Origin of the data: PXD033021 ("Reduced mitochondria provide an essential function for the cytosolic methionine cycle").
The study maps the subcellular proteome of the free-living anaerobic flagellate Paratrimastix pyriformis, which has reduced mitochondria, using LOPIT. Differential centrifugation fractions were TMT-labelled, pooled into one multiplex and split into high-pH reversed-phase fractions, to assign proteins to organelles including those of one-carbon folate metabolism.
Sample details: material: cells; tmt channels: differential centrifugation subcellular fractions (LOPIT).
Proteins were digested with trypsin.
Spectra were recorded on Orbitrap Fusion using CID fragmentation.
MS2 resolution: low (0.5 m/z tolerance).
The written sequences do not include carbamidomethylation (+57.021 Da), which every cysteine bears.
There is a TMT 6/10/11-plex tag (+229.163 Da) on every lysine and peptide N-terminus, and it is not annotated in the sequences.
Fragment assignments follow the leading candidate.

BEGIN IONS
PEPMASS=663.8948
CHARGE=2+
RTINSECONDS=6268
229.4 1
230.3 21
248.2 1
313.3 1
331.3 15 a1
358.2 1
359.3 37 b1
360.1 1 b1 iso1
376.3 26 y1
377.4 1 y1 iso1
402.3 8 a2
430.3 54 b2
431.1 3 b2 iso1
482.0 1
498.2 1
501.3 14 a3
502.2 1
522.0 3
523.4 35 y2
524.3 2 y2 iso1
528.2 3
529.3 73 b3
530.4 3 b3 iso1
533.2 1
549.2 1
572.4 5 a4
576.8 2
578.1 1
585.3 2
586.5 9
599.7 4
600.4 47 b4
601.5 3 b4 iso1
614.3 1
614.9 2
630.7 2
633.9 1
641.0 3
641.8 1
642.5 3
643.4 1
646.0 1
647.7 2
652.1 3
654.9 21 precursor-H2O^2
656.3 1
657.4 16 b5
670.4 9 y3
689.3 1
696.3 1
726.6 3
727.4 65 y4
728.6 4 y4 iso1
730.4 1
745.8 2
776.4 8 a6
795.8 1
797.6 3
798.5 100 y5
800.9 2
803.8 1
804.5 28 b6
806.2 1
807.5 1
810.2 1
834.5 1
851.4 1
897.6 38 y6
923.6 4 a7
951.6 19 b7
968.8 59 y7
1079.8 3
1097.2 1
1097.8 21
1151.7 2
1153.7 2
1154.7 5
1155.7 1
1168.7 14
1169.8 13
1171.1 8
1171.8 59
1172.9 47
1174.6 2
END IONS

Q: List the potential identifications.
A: {"EAVAGFFK": "high"}

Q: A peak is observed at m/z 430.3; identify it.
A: That peak, m/z 430.3, is b2: the first 2 residues (EA), charge 1+.

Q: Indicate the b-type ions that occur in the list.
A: b1, b2, b3, b4, b5, b6 and b7.

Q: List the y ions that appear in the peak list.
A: y1, y2, y3, y4, y5, y6 and y7.